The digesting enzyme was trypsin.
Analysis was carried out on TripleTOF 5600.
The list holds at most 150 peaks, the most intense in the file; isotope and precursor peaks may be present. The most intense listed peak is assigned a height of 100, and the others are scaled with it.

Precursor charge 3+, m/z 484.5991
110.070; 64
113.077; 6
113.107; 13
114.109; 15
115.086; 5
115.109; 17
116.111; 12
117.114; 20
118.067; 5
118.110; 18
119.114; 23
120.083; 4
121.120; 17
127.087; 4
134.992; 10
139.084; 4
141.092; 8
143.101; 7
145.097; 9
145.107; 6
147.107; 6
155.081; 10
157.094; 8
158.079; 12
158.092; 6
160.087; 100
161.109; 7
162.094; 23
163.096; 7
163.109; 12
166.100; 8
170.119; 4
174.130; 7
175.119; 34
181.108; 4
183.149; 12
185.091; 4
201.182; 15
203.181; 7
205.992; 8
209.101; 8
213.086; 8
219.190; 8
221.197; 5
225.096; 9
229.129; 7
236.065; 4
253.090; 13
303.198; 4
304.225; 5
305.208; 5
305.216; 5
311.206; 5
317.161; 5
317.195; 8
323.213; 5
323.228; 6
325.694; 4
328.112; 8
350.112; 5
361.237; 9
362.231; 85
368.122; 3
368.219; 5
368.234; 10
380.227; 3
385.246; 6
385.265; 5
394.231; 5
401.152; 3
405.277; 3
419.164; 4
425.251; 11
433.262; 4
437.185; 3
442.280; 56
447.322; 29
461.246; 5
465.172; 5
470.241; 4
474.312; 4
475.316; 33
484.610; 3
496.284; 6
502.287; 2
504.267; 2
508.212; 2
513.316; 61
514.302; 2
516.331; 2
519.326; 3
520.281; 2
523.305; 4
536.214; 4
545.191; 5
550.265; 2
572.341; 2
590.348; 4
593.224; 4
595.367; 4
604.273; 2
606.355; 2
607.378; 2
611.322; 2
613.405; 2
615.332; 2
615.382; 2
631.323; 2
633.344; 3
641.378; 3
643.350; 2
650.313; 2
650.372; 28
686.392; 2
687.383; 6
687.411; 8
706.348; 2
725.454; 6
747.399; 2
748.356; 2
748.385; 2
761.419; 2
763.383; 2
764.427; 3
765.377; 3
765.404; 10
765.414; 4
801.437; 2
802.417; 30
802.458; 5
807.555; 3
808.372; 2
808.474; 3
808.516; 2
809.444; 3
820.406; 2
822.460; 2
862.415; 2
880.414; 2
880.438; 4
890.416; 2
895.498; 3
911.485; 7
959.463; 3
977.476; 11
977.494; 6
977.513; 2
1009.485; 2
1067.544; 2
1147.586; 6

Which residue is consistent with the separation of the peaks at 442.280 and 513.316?
The two peaks differ by 71.036; this matches alanine (A), residue mass 71.037.

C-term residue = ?
Arginine, symbol R.

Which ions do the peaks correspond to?
- 175.119: y1 +R
- 442.280: y4 +GPI
- 513.316: y5 +A
- 650.372: y6 +H
- 325.694: y6^2
- 765.404: y7 +D
- 880.438: y8 +D
- 977.476: y9 +P
- 362.231: b1 +(+304.21)-G
- 475.316: b2 +L
- 687.411: b4 +PD
- 802.417: b5 +D
- 470.241: b6^2 +H
- 1067.544: b8 +AG
- 158.092: y1-NH3
- 368.234: y3-NH3
- 425.251: y4-NH3
- 496.284: y5-NH3
- 633.344: y6-NH3
- 747.399: y7-H2O
- 748.385: y7-NH3
- 862.415: y8-H2O
- 959.463: y9-H2O
- 461.246: b6-H2O^2
- 447.322: a2
- 127.087: internal-GP-CO
- 155.081: internal-GP
- 181.108: internal-HA-CO
- 185.091: internal-PD-CO
- 209.101: internal-HA
- 213.086: internal-PD
- 225.096: internal-DH-CO
- 253.090: internal-DH
- 328.112: internal-PDD
- 368.122: internal-DDH
- 465.172: internal-PDDH
- 110.070: immonium H
- 113.107: reporter
- 114.109: reporter
- 115.109: reporter
- 116.111: reporter
- 117.114: reporter
- 118.110: reporter
- 119.114: reporter
- 121.120: reporter

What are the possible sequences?
1. (+304.21)-GLPDDHAGPIR (high, 99%)